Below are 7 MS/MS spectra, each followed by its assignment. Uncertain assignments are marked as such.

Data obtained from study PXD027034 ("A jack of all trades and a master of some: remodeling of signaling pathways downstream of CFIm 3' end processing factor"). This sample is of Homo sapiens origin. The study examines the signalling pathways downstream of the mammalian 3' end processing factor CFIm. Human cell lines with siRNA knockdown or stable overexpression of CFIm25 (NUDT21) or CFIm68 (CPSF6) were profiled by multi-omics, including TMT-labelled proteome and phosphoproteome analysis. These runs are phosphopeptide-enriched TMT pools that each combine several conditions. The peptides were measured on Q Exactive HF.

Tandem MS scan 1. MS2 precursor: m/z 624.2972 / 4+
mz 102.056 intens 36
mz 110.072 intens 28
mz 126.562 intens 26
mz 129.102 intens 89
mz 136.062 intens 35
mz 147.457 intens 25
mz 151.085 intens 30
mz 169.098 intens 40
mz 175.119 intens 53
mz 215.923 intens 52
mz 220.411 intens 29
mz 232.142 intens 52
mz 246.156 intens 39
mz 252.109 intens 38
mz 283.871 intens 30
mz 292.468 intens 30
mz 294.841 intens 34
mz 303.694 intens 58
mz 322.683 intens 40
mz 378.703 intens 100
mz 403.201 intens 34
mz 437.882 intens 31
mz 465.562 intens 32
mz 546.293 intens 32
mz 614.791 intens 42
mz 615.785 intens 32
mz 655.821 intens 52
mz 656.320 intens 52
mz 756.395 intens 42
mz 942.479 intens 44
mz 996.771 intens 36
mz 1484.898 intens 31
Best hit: unknown

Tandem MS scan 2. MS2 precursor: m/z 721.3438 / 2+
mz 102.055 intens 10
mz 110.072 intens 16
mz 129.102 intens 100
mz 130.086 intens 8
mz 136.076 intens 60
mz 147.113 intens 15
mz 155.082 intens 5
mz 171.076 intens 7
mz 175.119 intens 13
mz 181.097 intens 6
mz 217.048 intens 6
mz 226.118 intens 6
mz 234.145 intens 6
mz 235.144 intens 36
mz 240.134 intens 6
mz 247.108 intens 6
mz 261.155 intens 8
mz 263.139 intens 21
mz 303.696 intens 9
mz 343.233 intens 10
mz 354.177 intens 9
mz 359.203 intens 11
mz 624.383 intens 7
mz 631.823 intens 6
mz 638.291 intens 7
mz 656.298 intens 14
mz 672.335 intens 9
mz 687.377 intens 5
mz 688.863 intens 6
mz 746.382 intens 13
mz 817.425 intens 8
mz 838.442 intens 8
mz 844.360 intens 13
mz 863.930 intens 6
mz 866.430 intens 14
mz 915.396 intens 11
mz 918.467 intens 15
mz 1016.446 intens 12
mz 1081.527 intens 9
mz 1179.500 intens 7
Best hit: no peptide assigned

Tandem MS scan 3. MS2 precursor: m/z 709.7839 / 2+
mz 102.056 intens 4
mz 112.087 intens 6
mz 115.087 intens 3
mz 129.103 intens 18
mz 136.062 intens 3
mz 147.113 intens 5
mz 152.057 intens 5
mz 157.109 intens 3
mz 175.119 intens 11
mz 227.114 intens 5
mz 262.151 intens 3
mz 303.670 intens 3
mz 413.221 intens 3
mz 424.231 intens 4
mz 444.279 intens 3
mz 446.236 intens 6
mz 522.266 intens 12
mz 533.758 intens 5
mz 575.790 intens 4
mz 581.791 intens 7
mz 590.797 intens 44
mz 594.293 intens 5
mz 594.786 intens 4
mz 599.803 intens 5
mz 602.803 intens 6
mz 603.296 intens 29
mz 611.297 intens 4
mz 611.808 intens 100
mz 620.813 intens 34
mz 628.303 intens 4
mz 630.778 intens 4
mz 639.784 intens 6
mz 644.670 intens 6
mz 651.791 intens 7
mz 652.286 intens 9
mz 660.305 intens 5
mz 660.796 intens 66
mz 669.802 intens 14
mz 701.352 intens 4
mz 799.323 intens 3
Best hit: not identified

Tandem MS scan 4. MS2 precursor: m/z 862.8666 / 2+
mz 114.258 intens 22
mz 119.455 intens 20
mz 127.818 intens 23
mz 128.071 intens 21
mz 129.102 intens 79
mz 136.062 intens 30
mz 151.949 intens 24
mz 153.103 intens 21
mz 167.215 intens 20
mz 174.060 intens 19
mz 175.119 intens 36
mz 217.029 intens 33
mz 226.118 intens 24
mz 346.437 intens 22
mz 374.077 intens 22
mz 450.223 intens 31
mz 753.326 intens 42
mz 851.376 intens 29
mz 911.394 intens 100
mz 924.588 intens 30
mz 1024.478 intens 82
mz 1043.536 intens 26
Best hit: no reliable match

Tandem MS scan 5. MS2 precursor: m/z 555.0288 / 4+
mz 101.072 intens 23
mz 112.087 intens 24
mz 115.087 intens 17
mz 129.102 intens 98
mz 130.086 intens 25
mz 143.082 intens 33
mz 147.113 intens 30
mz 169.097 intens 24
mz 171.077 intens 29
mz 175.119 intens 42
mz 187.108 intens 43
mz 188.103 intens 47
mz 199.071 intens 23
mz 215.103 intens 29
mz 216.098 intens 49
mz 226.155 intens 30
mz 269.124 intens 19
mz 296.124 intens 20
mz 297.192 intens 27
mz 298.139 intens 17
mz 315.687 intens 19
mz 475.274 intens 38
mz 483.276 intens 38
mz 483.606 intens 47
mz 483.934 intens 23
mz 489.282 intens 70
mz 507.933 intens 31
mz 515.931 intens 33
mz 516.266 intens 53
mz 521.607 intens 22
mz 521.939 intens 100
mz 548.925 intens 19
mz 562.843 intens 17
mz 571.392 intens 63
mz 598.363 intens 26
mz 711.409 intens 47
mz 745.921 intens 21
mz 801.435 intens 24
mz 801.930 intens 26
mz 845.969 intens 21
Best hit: unknown

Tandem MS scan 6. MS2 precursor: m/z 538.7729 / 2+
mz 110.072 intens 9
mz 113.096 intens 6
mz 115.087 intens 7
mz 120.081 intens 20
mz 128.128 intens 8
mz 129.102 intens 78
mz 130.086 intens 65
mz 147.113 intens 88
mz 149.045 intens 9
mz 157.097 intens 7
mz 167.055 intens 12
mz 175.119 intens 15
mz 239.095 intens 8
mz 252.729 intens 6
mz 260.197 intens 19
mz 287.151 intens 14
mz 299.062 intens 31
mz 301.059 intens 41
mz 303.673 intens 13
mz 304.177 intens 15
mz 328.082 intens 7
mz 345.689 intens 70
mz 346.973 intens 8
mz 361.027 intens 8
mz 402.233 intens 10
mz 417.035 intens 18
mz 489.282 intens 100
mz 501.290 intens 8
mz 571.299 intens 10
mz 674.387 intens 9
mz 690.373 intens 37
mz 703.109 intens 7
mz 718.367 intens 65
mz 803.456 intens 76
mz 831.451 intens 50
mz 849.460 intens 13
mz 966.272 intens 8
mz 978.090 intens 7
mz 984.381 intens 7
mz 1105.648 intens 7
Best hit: no peptide assigned

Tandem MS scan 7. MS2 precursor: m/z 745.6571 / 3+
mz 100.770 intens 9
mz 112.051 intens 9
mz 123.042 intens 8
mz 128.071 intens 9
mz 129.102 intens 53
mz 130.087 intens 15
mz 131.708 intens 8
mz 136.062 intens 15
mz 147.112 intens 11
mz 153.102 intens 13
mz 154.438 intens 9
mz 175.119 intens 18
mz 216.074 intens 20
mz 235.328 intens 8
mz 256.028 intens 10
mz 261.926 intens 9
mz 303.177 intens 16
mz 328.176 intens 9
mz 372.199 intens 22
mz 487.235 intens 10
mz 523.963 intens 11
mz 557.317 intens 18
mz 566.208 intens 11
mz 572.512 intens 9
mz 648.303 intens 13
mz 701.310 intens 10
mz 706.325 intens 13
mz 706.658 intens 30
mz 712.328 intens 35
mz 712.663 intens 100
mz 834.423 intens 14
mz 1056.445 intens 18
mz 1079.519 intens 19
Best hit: no confident match